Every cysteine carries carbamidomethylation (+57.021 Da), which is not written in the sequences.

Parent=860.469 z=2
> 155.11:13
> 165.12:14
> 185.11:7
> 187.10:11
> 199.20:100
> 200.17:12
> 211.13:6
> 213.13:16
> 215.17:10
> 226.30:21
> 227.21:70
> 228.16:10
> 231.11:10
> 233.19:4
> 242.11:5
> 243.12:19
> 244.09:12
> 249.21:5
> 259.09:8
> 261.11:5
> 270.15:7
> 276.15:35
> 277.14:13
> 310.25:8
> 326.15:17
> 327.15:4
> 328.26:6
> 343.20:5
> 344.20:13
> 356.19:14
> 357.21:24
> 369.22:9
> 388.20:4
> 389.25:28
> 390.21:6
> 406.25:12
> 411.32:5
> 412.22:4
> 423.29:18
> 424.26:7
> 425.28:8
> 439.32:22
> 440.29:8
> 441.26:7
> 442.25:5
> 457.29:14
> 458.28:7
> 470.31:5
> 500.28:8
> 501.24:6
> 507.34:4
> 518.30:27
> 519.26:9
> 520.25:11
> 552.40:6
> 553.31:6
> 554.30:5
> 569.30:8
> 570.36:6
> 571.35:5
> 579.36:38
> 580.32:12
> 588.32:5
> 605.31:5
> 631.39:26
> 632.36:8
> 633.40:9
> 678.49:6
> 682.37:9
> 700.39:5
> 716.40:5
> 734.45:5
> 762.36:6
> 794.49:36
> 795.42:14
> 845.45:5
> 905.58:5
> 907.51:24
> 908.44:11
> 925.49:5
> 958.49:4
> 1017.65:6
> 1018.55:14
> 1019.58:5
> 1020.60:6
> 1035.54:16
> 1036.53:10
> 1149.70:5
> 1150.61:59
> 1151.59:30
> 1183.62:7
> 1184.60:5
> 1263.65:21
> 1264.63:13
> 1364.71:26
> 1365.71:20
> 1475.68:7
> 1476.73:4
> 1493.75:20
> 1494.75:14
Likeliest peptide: LLETIDQLYLEYAK(+8)
Estimated probability: 99%
Modified residues: a heavy SILAC label on K14 | Formula: C74[13C]6H126N14[15N]2O25 | Backbone bonds with an ion: 12 of 13 | Protein: Alpha-actinin-1 (ACTN1, P12814) | Position in protein: 503-516
Interpreted peaks:
155.11  y1
199.20  a2
226.30  y2
227.21  b2
328.26  a3
356.19  b3
389.25  y3
390.21  y3 13C
439.32  b4-H2O
440.29  b4-H2O 13C
457.29  b4
500.28  y4-H2O
518.30  y4
519.26  y4 13C
552.40  b5-H2O
570.36  b5
631.39  y5
632.36  y5 13C
794.49  y6
907.51  y7
908.44  y7 13C
1017.65  y8-H2O
1018.55  y8-NH3
1019.58  y8-NH3 13C
1035.54  y8
1036.53  y8 13C
1150.61  y9
1151.59  y9 13C
1263.65  y10
1264.63  y10 13C
1364.71  y11
1365.71  y11 13C
1475.68  y12-H2O
1493.75  y12

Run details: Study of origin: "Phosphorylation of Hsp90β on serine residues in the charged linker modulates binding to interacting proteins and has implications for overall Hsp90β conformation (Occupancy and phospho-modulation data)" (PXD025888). Material from Homo sapiens was analysed. The data come from Orbitrap Fusion. Low-resolution MS/MS; allow 0.5 m/z on fragment masses.